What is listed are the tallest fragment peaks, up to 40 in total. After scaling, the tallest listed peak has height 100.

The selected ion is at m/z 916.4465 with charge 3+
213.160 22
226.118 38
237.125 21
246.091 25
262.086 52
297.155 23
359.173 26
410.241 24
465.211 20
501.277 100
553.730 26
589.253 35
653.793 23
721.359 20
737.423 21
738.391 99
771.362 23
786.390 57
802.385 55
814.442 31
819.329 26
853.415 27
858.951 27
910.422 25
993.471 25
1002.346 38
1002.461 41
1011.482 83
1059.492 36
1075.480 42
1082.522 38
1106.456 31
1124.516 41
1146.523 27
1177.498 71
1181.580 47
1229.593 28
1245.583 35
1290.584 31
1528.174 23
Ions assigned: 246.091 -> b2, 359.173 -> b3, 501.277 -> y4, 738.391 -> y7-CH4SO, 802.385 -> y7, 853.415 -> y8-CH4SO, 1011.482 -> y10-CH4SO, 1075.480 -> y10, 1082.522 -> y11-CH4SO, 1106.456 -> b11, 1146.523 -> y11, 1177.498 -> b12, 1181.580 -> y12-CH4SO, 1245.583 -> y12, 1290.584 -> b13
Ranked matches: {"NMITGAAQM[+15.9949]DGAILVVAGTDGPM[+15.9949]PQTR": "moderate, 80%", "NM[+15.9949]ITGAAQMDGAILVVAGTDGPM[+15.9949]PQTR": "very weak, 10%"}
Same sequence; the site is what is uncertain.
Observed mass: 2746.318 Da

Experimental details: Sample: Chlorobaculum tepidum TLS. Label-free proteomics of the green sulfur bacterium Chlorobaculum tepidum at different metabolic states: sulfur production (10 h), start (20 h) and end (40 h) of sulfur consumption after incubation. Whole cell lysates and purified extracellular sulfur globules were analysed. Sample conditions: material: whole cell lysate; time: 20 hours post incubation. Proteins were cut into peptides with trypsin. Fragmentation by HCD.